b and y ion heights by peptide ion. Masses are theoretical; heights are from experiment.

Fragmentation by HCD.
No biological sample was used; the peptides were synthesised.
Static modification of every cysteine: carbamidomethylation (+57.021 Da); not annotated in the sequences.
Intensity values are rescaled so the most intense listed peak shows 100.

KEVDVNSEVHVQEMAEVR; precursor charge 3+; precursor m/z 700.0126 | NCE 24
(258.145 : 16) = b2
(274.187 : 55) = y2
(357.213 : 16) = b3
(472.240 : 13) = b4
(549.772 : 39) = y9++
(569.280 : 68) = b10++
(571.309 : 13) = b5
(599.306 : 66) = y10++
(605.308 : 34) = y5
(618.815 : 39) = b11++
(682.844 : 29) = b12++
(734.350 : 24) = y6
(764.365 : 53) = y13++
(813.899 : 58) = y14++
(848.404 : 16) = b15++
(862.409 : 63) = y7
(871.412 : 74) = y15++
(901.426 : 29) = b8
(912.925 : 55) = b16++
(920.947 : 100) = y16++
(961.477 : 45) = y8
(962.459 : 18) = b17++
(985.468 : 71) = y17++
(1000.495 : 24) = b9

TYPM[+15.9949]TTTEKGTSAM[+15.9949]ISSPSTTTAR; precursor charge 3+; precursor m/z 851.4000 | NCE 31
(175.119 : 3) = y1
(265.118 : 9) = b2
(367.196 : 13) = y7++
(410.712 : 2) = y8++
(448.251 : 3) = y4
(549.299 : 2) = y5
(636.331 : 10) = y6
(733.384 : 78) = y7
(742.357 : 18) = y15++
(806.404 : 6) = y16++
(820.416 : 49) = y8
(907.448 : 100) = y9
(921.449 : 11) = y18++
(971.973 : 10) = y19++
(1020.532 : 38) = y10
(1022.497 : 27) = y20++
(1096.015 : 5) = y21++
(1144.541 : 24) = y22++
(1167.567 : 7) = y11
(1238.604 : 5) = y12
(1325.637 : 3) = y13
(1483.706 : 6) = y15

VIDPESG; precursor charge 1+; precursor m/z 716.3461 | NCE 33
(163.071 : 2) = y2
(213.160 : 7) = b2
(292.114 : 7) = y3
(328.187 : 16) = b3
(389.167 : 100) = y4
(425.239 : 2) = b4
(504.194 : 27) = y5
(554.282 : 4) = b5
(641.314 : 4) = b6

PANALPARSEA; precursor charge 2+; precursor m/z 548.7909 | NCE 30
(169.097 : 22) = b2
(283.140 : 34) = b3
(354.177 : 39) = b4
(396.230 : 7) = b8++
(462.231 : 2) = y4
(467.261 : 15) = b5
(504.267 : 6) = b10++
(533.268 : 3) = y5
(630.321 : 100) = y6
(743.405 : 25) = y7
(814.442 : 19) = y8
(928.485 : 37) = y9
(999.522 : 20) = y10

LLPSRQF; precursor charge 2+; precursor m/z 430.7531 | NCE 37
(166.086 : 6) = y1
(227.175 : 7) = b2
(294.145 : 3) = y2
(317.669 : 24) = y5++
(450.246 : 6) = y3
(537.278 : 58) = y4
(634.331 : 100) = y5
(747.415 : 2) = y6